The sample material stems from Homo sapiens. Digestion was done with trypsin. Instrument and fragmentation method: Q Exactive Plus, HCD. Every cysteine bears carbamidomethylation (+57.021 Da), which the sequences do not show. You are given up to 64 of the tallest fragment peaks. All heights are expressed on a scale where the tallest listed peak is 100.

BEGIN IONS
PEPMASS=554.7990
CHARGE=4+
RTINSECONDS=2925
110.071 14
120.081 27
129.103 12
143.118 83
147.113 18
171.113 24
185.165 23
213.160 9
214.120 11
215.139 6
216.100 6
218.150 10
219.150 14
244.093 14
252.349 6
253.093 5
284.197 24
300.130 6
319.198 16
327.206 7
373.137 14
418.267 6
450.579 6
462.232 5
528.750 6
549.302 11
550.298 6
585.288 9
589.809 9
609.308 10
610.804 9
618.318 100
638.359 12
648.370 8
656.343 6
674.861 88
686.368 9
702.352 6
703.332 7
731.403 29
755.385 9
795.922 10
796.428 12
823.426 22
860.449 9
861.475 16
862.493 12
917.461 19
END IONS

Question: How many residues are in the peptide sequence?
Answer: Peptide length = 20 residues.

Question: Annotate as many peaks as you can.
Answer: y1 at 147.113, y2 at 218.150, y3 at 319.198, y4 at 418.267, y6 at 686.368, y7 at 823.426, y10²⁺ at 589.809, y11²⁺ at 618.318, y12²⁺ at 674.861, y13²⁺ at 731.403, y14²⁺ at 795.922, y15²⁺ at 860.449, y16²⁺ at 917.461, b2 at 171.113, b3 at 284.197, b7 at 755.385, y1-H2O at 129.103, y11-H2O²⁺ at 609.308, a2 at 143.118, precursor-H2O⁴⁺ at 550.298, int(LV-CO) at 185.165, int(LV) at 213.160, int(VN) at 214.120, int(NE-CO) at 216.100, int(NE) at 244.093, int(GNQ) at 300.130, int(NEE) at 373.137, imm(H) at 110.071, y14²⁺ M+1 at 796.428

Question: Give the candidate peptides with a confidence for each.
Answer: GLLVNEEILGNQIHMHVTAK - 0.90

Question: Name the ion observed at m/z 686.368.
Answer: The peak at m/z 686.368 is assigned to y6, which represents the last 6 residues (MHVTAK), charge 1+.